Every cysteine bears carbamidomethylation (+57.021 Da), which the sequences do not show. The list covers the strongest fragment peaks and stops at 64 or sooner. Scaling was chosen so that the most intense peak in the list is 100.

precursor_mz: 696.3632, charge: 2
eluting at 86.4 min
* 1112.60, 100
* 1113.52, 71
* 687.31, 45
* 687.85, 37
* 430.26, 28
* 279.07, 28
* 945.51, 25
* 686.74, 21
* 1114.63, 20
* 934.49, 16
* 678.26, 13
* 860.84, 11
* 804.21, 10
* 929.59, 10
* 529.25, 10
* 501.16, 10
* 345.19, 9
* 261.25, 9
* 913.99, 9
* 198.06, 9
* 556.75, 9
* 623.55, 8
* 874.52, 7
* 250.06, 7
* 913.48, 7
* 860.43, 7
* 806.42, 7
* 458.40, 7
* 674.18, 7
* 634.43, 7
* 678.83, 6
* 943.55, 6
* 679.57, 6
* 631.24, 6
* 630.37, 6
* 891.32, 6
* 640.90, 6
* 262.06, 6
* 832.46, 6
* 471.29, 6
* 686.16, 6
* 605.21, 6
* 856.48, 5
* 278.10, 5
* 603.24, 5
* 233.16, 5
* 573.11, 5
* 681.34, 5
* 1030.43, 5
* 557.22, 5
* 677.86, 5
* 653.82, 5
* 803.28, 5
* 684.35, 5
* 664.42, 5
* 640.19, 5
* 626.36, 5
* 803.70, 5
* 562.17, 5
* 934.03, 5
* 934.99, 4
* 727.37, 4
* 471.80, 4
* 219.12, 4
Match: NYGQADTLALLGR
Posterior probability: 90%
Could also be: none
Modifications: none
Monoisotopic mass: 1390.7205 Da
Share of listed intensity explained: 19%
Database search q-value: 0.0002
Measured neutral mass: 1390.712 Da
Order not shown by the fragments: N1-Y2, G3-Q4, A5-A9, L11-R13
Explained peaks: 345.19 [y3]; 458.40 [y4]; 929.59 [y9]; 1114.63 [y11]; 278.10 [b2]; 934.49 [b9]; 631.24 [b6-H2O]; 1030.43 [b10-NH3]; 250.06 [a2]; 529.25 [y5 or y10^2]; 687.31 [precursor-H2O^2]

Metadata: Species sampled: Prymnesium parvum. Conditions of this sample: strain: 12B1; material: lyophilized cell pellet; extract: tryptic peptides (urea/SDS lysate). Digestion: trypsin. Data were collected with CID fragmentation on Orbitrap Fusion. Expect fragment mass errors of up to 0.5 m/z.